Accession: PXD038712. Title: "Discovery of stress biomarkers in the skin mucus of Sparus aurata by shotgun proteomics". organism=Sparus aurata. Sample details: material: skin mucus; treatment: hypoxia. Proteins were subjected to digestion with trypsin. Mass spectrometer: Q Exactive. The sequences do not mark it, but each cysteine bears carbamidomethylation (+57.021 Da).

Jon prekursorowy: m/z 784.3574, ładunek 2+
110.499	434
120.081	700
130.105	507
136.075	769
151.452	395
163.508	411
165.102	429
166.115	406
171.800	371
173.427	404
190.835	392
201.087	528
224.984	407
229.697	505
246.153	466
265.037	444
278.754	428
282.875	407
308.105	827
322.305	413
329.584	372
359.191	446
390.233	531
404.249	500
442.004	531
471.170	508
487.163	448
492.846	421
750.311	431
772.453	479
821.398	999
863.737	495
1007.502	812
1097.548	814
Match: FCYYIGATSDAATK [0.90]
PTMs: only the fixed ones | Chemical formula: C70H102N16O23S | Monoisotopic mass: 1566.7024 Da | Precursor error: -1.4 ppm | Explained intensity: 32% | Protein: Mesencephalic astrocyte-derived neurotrophic factor (MANF, A0A671W811) | Taxon: Sparus aurata | Observed mass: 1566.700 Da
Fragment annotation:
110.499	434 = ?
120.081	700 = imm F
130.105	507 = ?
136.075	769 = imm Y
151.452	395 = ?
163.508	411 = ?
165.102	429 = ?
166.115	406 = ?
171.800	371 = ?
173.427	404 = ?
190.835	392 = ?
201.087	528 = ?
224.984	407 = ?
229.697	505 = ?
246.153	466 = ?
265.037	444 = ?
278.754	428 = ?
282.875	407 = ?
308.105	827 = b2
322.305	413 = ?
329.584	372 = ?
359.191	446 = ?
390.233	531 = y4
404.249	500 = ?
442.004	531 = ?
471.170	508 = b3
487.163	448 = int. CYY
492.846	421 = ?
750.311	431 = ?
772.453	479 = ?
821.398	999 = y9
863.737	495 = ?
1007.502	812 = ?
1097.548	814 = y11